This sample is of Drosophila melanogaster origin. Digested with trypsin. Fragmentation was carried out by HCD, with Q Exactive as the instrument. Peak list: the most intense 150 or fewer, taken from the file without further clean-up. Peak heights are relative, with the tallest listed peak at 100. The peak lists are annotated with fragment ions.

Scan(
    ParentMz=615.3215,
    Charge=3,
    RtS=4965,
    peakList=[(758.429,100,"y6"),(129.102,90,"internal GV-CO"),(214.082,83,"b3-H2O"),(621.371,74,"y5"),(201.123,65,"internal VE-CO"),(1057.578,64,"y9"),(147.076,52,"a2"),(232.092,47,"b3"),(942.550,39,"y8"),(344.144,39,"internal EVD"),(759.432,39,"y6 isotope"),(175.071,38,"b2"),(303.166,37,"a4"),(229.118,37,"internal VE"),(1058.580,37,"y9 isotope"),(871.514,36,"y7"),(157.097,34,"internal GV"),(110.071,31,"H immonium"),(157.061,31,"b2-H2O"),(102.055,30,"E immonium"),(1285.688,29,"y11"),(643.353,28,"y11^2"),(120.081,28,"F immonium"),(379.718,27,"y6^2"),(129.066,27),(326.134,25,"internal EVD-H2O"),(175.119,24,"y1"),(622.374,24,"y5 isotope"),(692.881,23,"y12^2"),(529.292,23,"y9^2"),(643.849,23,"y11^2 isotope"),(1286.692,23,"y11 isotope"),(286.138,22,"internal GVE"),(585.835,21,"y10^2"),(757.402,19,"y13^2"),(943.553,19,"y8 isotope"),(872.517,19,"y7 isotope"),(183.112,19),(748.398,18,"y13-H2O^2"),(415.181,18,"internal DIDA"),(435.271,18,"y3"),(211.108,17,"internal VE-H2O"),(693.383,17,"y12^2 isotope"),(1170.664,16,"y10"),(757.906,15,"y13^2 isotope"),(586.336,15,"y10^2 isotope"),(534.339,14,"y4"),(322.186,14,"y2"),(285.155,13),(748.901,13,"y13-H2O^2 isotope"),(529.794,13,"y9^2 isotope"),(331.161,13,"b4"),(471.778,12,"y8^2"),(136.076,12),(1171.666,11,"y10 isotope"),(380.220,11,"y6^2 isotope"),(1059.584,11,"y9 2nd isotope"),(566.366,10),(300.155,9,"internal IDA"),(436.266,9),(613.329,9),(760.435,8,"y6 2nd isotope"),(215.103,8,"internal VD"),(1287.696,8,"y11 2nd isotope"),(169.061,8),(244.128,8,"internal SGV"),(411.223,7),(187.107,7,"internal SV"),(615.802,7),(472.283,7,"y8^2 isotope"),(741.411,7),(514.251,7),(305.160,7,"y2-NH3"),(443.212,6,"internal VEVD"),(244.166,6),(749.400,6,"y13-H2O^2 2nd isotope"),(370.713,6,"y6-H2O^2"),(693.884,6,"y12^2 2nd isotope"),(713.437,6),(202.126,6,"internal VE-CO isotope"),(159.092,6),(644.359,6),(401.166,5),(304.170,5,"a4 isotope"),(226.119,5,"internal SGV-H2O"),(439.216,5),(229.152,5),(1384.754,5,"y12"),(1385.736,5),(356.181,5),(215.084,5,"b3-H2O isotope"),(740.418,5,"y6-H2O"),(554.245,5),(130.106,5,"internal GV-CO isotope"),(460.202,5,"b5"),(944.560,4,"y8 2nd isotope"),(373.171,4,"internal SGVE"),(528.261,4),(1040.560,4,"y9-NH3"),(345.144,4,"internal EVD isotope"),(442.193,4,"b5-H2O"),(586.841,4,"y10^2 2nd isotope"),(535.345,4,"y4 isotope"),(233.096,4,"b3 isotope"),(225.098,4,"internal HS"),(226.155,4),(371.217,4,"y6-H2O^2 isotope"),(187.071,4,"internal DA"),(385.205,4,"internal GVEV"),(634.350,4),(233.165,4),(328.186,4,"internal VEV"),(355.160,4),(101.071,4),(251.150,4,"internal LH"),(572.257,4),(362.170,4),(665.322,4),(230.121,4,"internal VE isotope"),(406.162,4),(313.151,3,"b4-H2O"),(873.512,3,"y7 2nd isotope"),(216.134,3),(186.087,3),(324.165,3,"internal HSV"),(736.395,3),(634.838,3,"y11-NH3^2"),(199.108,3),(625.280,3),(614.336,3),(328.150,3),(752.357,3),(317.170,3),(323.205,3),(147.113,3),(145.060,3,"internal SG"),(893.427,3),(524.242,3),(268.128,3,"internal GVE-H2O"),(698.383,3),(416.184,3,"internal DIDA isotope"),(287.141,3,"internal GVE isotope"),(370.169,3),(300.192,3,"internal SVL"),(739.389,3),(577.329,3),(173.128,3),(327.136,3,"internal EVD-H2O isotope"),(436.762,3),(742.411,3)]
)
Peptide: SSGVEVDIDALHSVLFR - confident
Modifications: none
Calculated monoisotopic mass: 1842.9476 Da
Peptide ends: one end was not made by the enzyme
Order not shown by the fragments: none